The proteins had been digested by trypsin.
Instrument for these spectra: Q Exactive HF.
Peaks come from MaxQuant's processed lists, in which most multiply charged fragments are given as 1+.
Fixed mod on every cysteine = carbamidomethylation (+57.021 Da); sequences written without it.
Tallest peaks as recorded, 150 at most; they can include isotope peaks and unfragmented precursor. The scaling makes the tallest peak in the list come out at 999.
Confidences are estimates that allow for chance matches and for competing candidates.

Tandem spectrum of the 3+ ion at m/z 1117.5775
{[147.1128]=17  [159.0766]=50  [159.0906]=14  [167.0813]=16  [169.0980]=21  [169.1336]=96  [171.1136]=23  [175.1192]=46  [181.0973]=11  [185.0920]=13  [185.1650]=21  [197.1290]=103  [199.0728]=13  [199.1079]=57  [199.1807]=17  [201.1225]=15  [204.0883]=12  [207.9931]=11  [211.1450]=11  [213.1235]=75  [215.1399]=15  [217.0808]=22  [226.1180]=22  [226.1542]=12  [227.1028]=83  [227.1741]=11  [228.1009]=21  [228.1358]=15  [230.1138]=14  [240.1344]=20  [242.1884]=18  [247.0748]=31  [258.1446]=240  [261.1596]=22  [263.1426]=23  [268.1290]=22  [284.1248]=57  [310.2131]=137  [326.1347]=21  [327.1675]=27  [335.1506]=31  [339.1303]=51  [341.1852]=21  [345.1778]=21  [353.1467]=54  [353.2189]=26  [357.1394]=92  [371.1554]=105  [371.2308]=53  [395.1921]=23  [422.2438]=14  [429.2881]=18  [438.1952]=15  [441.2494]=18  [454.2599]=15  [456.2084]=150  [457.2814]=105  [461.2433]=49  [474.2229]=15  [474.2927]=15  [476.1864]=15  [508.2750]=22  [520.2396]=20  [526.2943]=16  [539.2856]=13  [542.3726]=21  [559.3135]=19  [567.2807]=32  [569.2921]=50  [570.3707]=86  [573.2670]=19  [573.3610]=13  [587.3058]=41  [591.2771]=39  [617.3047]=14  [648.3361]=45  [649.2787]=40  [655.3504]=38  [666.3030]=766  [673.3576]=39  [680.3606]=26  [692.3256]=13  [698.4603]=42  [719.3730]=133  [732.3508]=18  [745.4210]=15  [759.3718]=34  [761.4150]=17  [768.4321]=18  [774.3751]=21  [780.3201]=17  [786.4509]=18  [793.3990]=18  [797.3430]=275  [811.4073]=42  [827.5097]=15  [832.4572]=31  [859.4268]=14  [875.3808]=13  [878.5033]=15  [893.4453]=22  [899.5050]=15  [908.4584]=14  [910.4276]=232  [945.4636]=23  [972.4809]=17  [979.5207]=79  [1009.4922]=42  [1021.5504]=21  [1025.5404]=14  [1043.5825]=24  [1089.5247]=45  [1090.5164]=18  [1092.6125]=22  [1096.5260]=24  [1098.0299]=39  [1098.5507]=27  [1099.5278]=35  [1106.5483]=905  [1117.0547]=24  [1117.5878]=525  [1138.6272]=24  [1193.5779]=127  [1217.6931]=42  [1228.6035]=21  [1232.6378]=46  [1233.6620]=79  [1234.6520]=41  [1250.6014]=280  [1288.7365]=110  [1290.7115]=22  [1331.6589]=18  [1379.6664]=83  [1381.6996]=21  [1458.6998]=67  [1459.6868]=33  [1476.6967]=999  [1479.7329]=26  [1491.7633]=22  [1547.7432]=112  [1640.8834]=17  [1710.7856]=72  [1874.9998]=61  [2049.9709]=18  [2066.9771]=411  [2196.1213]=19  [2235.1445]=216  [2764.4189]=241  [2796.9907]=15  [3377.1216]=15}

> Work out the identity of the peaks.
- y13, 1476.6967
- y9, 1106.5483
- y5, 666.3030
- y19, 2066.9771
- y11, 1250.6014
- y6, 797.3430
- y25, 2764.4189
- b3, 258.1446
- y7, 910.4276
- PVL internal, 310.2131
- y10, 1193.5779
- y14, 1547.7432
- PEGS internal, 371.1554
- PVLF internal, 457.2814
- PV internal, 197.1290
- PV-CO internal, 169.1336
- y12, 1379.6664
- EP internal, 227.1028
- y15, 1710.7856
- y13-H2O, 1458.6998
- b18, 1874.9998
- EP-CO internal, 199.1079
- PEG internal, 284.1248
- b4, 371.2308
- b2, 159.0766
- b6-H2O, 569.2921
- y1, 175.1192
- y9-NH3, 1089.5247
- y8, 1009.4922
- PVLFLK internal, 698.4603
- b6, 587.3058
- y5-NH3, 649.2787
- y20(2+), 1098.0299
- PSTAYA internal, 591.2771
- PEGSPV internal, 567.2807
- y2, 335.1506
- b4-H2O, 353.2189
- b10, 1043.5825
- AV internal, 171.1136
- LF internal, 261.1596
- SE internal, 217.0808
- y14(2+), 774.3751
- AP internal, 169.0980
- b3-H2O, 240.1344
- PSTAY internal, 520.2396
- LK internal, 242.1884
- y19-NH3, 2049.9709
- y6-NH3, 780.3201
- PS-H2O internal, 167.0813
- b9-H2O, 878.5033
- LS internal, 201.1225
- SE-H2O internal, 199.0728
- PS internal, 185.0920
- KP internal, 226.1542

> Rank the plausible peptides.
SAVLSEPVLFLKPSTAYAPEGSPVLMPAYCR
Chance of being right: 0.99

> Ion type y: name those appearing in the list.
y1, y2, y5, y6, y7, y8, y9, y10, y11, y12, y13, y14, y15, y19, y20 and y25.

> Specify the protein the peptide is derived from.
Oxaloacetate tautomerase FAHD1, mitochondrial (A0A8C2M3S0), residues 42 to 72; number of other genes with the same peptide: 1.

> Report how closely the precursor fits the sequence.
The theoretical value, m/z 1117.5770, yields a relative error of +0.5 ppm.